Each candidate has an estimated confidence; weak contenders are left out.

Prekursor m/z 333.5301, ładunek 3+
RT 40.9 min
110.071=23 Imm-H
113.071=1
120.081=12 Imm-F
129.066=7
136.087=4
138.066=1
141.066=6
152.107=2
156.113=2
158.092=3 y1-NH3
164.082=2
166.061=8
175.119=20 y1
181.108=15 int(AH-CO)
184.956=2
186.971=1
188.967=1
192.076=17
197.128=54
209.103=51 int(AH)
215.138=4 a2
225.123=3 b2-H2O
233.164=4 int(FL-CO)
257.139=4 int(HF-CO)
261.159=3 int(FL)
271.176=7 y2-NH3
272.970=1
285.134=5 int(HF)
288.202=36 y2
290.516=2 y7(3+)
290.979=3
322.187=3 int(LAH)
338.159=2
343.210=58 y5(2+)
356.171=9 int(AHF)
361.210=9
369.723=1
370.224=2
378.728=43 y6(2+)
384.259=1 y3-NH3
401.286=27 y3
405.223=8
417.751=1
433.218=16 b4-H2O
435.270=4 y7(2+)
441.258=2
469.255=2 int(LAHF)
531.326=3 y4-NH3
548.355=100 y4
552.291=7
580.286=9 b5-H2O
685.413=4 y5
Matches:
1) ELAHFLLR	almost certain, 99%
Modified residues: none | Elemental formula: C47H75N13O11 | Precursor mass error: -2.4 ppm | Bonds covered: 7 of 7 | Protein: Melanoma-associated antigen 4 (MAGEA4, P43358) | Order taken from the database: none

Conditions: The sample originates from Homo sapiens. MS2 fragmentation method: HCD.